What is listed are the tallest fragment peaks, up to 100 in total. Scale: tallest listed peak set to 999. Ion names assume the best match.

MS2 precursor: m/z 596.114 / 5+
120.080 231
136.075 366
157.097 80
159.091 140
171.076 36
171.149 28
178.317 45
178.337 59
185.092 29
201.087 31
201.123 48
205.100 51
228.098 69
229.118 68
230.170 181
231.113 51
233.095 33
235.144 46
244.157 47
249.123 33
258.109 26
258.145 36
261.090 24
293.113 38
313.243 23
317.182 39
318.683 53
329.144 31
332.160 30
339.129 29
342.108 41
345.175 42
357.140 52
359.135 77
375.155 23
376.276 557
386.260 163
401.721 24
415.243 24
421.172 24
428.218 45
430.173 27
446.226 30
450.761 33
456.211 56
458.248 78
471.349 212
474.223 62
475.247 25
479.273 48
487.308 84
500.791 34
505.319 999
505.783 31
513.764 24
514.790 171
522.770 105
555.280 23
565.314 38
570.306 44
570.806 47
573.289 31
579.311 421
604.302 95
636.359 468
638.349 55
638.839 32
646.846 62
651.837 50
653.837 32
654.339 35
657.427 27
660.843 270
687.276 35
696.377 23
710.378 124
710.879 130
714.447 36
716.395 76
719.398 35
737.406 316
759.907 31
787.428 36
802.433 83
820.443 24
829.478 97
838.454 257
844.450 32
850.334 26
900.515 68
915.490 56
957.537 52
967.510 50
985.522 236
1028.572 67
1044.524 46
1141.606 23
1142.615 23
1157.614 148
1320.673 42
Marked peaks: 376.28 (y1 +K(tmt)); 505.32 (y2 +E); 636.36 (y3 +M); 318.68 (y3(2+)); 737.41 (y4 +T); 838.45 (y5 +T); 985.52 (y6 +F); 1141.61 (y8 +GV); 471.35 (b2 +IK(tmt)); 657.43 (b3 +W); 714.45 (b4 +G); 829.48 (b5 +D); 415.24 (b5(2+)); 900.52 (b6 +A); 450.76 (b6(2+)); 957.54 (b7 +G); 479.27 (b7(2+)); 1028.57 (b8 +A); 514.79 (b8(2+)); 1157.61 (b9 +E); 579.31 (b9(2+)); 1320.67 (b10 +Y); 660.84 (b10(2+)); 710.38 (b11(2+) +V); 759.91 (b12(2+) +V); 487.31 (y2-H2O); 244.16 (y2-H2O(2+)); 719.40 (y4-H2O); 820.44 (y5-H2O); 967.51 (y6-H2O); 505.78 (b8-H2O(2+)); 570.31 (b9-H2O(2+)); 651.84 (b10-H2O(2+)); 157.10 (internal GV); 201.09 (internal AE); 201.12 (internal VE-CO); 205.10 (internal TM-CO); 229.12 (internal VE); 231.11 (internal FT-H2O); 233.10 (internal TM); 249.12 (internal FT); 258.11 (internal GAE); 258.15 (internal TGV); 261.09 (internal ME); 293.11 (internal EY); 329.14 (internal AGAE); 345.18 (internal STGV); 359.14 (internal WGD); 421.17 (internal GAEY); 430.17 (internal WGDA); 716.40 (internal K(tmt)WGD); 120.08 (F immonium); 136.08 (Y immonium); 159.09 (W immonium); 230.17 (tag ion); 570.81 (b9-H2O(2+) isotope); 710.88 (b11(2+) isotope); 1142.62 (y8 isotope)
Top hit: IK(tmt)WGDAGAEYVVESTGVFTTMEK(tmt) (confident, 99%)
Chemical formula: C129[13C]8H212N28[15N]2O41S | Calculated mass: 2975.5356 Da | Share of listed intensity explained: 78% | Bonds covered: 18 of 22 | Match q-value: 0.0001 | From protein: Glyceraldehyde-3-phosphate dehydrogenase (GAPDH, P04406) | Species: Homo sapiens | Measured neutral mass: 2975.534 Da

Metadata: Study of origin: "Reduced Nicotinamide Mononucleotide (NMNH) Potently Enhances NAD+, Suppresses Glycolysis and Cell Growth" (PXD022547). Species sampled: Homo sapiens. Sample details: material: cultured cells. Protease: trypsin. MS/MS on Orbitrap Fusion Lumos, fragmentation by HCD.